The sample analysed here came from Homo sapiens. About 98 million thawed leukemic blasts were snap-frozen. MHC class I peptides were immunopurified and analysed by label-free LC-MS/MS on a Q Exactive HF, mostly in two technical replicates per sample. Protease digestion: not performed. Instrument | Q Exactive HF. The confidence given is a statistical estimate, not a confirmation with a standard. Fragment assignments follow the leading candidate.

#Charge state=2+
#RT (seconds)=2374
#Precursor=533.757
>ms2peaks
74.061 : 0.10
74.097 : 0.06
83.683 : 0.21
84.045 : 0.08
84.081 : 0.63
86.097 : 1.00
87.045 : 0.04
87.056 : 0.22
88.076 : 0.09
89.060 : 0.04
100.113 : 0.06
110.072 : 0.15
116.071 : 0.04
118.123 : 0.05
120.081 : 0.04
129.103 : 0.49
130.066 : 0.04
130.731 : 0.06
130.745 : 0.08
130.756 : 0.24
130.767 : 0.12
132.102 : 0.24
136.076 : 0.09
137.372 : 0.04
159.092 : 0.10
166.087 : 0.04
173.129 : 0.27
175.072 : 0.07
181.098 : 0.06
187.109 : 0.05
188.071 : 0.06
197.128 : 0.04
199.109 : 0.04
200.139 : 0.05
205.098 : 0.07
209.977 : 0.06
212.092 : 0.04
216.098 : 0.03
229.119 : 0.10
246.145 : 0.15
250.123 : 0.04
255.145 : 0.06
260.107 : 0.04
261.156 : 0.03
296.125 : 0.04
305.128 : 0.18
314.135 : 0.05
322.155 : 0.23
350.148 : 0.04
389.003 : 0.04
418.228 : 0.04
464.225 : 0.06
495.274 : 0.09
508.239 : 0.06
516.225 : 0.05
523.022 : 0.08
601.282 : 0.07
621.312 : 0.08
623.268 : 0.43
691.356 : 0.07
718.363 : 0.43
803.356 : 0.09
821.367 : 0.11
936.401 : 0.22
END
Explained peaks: 132.102: y1 +I | 246.145: y2 +N | 508.239: b4 | 623.268: b5 +D | 821.367: b7 +PT | 229.119: y2-NH3 | 199.109: b2-NH3 | 803.356: b7-H2O | 296.125: int. DPT-H2O | 314.135: int. DPT | 74.061: immonium T | 84.045: immonium E-H2O | 84.081: immonium K-NH3 | 86.097: immonium L/I | 87.056: immonium N | 136.076: immonium Y
Candidate: KSYEDPTNI
Match confidence: 99%
Runners-up: -
Bond coverage: 4 of 8 | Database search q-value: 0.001 | Protein's organism: Homo sapiens | Measured neutral mass: 1065.499 Da | Order not shown by the fragments: K1-E4, P6-T7